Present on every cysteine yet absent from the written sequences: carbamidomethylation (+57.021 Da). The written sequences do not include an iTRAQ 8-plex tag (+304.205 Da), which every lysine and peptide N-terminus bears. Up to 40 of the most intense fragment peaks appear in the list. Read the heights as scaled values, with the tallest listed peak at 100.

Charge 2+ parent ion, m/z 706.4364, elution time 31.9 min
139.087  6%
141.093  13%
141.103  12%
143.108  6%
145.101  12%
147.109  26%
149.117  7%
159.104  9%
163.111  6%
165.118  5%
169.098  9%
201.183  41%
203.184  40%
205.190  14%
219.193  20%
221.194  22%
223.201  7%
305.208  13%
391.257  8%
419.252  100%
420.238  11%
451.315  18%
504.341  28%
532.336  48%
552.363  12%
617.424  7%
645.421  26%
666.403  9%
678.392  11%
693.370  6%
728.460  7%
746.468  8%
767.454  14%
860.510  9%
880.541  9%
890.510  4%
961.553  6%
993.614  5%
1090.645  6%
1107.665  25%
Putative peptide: NILTNTK (prob. 0.99)
Modifications: only the fixed ones
Theoretical neutral mass: 1410.8656 Da
Precursor error: -5.2 ppm
Intensity explained: 51%
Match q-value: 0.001
Neutral mass: 1410.858 Da
Order not shown by the fragments: none
Identified fragments: 305.208 whole tag; 391.257 a1; 419.252 b1; 451.315 y1; 504.341 a2; 532.336 b2; 552.363 y2; 617.424 a3; 645.421 b3; 666.403 y3; 728.460 b4-H2O; 746.468 b4; 767.454 y4; 860.510 b5; 880.541 y5; 961.553 b6; 993.614 y6

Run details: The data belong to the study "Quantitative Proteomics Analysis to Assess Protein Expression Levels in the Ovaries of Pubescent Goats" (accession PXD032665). Species of origin: Capra hircus. enzyme=trypsin. Source instrument: Q Exactive HF.